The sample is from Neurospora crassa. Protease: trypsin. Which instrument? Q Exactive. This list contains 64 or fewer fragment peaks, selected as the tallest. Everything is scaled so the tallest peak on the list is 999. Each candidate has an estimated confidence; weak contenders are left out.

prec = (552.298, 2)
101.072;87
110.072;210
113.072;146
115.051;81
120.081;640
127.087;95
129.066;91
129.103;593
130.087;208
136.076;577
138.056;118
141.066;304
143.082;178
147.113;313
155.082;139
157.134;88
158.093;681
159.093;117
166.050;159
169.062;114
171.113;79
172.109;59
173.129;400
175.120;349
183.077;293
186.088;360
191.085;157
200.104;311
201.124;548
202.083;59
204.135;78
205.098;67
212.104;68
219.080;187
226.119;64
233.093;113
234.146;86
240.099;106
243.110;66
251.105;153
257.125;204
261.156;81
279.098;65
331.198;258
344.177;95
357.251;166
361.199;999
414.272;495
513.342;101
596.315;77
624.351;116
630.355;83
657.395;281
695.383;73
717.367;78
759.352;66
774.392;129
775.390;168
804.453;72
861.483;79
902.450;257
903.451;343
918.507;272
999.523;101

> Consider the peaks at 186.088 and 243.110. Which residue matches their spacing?
Observed difference: 57.022. Matching residue: glycine (G). Residue mass: 57.021.

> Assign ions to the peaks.
* 147.113 = y1 +K
* 357.251 = y3 +PI
* 414.272 = y4 +G
* 513.342 = y5 +V
* 657.395 = y7 +GS
* 861.483 = y9 +GF
* 918.507 = y10 +G
* 186.088 = b2 +NA
* 243.110 = b3 +G
* 129.103 = y1-H2O
* 130.087 = y1-NH3
* 169.062 = b2-NH3
* 158.093 = a2
* 120.081 = imm F

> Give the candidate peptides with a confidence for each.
{"NAGGFGSVGPIK": "99%"}

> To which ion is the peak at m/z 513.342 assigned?
Peak m/z 513.342 -> y5: the last 5 residues (VGPIK), charge 1+.

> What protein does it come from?
Arf GTPase-activating protein (NCU08811, Q7S8S4), residues 369 to 380.